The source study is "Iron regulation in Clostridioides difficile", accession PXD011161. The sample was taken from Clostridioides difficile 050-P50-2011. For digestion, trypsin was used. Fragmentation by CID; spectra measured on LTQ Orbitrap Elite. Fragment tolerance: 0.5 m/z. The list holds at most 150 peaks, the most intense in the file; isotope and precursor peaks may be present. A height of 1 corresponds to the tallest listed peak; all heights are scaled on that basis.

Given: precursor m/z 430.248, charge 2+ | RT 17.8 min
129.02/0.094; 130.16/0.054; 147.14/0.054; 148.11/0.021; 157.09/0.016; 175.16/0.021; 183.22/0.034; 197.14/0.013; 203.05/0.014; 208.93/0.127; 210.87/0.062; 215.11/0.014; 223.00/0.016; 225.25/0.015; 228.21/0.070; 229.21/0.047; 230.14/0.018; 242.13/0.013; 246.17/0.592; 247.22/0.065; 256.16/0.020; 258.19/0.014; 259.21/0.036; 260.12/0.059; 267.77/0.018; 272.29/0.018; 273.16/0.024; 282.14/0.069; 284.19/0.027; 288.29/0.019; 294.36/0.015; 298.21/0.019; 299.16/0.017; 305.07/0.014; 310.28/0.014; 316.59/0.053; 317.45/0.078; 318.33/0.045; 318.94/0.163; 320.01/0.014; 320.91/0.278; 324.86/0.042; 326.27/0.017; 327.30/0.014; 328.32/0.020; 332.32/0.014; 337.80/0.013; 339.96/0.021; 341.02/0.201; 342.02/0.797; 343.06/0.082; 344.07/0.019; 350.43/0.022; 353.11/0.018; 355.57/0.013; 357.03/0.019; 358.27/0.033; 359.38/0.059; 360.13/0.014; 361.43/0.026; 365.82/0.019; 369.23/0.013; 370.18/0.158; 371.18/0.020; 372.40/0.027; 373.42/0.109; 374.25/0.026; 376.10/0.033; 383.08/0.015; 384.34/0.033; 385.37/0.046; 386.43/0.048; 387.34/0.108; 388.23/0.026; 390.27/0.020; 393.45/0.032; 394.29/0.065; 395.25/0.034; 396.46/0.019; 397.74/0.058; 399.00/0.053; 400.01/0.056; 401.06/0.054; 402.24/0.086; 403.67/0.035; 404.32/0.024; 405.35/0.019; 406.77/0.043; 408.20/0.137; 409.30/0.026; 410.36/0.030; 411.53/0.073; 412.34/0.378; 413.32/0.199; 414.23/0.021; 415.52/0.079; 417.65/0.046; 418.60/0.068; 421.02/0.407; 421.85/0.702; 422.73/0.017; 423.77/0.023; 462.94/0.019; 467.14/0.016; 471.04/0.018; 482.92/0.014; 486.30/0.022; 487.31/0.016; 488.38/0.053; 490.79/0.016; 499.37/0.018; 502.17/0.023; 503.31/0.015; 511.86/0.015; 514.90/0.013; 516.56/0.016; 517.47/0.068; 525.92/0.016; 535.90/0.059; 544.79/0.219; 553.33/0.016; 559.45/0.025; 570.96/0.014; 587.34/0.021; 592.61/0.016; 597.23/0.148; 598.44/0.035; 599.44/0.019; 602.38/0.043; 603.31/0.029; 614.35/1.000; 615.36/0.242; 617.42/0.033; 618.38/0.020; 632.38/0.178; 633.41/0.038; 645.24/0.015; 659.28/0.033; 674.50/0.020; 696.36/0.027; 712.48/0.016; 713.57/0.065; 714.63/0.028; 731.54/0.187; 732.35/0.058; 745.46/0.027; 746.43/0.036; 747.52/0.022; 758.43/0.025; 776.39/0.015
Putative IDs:
  KVDGVDVK (99%)
Chemical formula: C37H66N10O13
Share of listed intensity explained: 26%
Precursor neutral mass: 858.481 Da
Order not fixed by the main ion series: D3-D6
Fragment annotation: 614.35 (b6); 246.17 (y2); 421.02 (prec-H2O(2+)); 731.54 (y7); 632.38 (y6); 597.23 (b6-NH3); 732.35 (y7+i); 147.14 (y1); 633.41 (y6+i); 696.36 (b7-NH3)